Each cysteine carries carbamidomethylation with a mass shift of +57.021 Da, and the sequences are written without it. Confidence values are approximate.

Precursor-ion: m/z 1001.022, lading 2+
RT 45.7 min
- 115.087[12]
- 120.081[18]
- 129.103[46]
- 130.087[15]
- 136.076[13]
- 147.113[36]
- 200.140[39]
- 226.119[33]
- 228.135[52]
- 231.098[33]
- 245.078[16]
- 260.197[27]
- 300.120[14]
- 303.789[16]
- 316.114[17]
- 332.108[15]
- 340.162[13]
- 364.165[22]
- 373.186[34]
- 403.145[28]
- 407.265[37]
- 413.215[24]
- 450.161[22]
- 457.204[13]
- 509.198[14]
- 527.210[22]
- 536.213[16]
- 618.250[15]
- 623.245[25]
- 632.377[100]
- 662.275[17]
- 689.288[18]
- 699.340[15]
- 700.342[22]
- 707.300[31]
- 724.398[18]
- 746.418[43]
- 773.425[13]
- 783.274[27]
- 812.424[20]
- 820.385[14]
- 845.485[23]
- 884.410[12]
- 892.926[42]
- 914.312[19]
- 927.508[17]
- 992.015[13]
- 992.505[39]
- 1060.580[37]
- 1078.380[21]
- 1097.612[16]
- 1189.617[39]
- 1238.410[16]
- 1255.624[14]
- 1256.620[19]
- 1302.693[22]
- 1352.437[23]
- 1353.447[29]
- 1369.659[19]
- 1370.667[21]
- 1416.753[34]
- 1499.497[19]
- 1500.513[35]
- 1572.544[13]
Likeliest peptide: NLNDKNLESQVNPQFLK
Confidence in the match: 0.99
Next best: none
Modified residues: none | Monoisotopic mass: 2000.0327 Da | Backbone bonds with an ion: 12 of 16 | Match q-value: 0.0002 | Protein match: Guanylate-binding protein 2-like (LOC116308679, A0A6P8JF70) | Protein positions: 265-281 | Residues the ladder does not order: N1-L2, N3-D4, S9-Q10, P13-Q14
Annotated peaks:
| m/z | ion |
|---|---|
| 632.377 | y5 |
| 228.135 | b2 |
| 129.103 | y1-H2O |
| 746.418 | y6 |
| 992.505 | precursor-NH3++ |
| 1189.617 | y10 |
| 200.140 | a2 |
| 407.265 | y3 |
| 1060.580 | y9 |
| 147.113 | y1 |
| 373.186 | int. PQF |
| 1416.753 | y12 |
| 226.119 | int. PQ |
| 260.197 | y2 |
| 845.485 | y7 |
| 1302.693 | y11 |
| 1370.667 | b12 iso1 |
| 812.424 | b7 |
| 1369.659 | b12 |
| 1256.620 | b11 iso1 |
| 120.081 | Imm-F |
| 130.087 | y1-NH3 |
| 699.340 | b6 |
| 1255.624 | b11 |
| 457.204 | b4 |
| 992.015 | precursor-H2O++ |
| 340.162 | int. NPQ |

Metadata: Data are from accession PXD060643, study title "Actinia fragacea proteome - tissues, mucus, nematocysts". Organism: Actinia fragacea. Conditions of this sample: extract: SDT buffer protein extract, trypsin digest. The protease used was trypsin. Instrument: Q Exactive HF (fragmentation by HCD).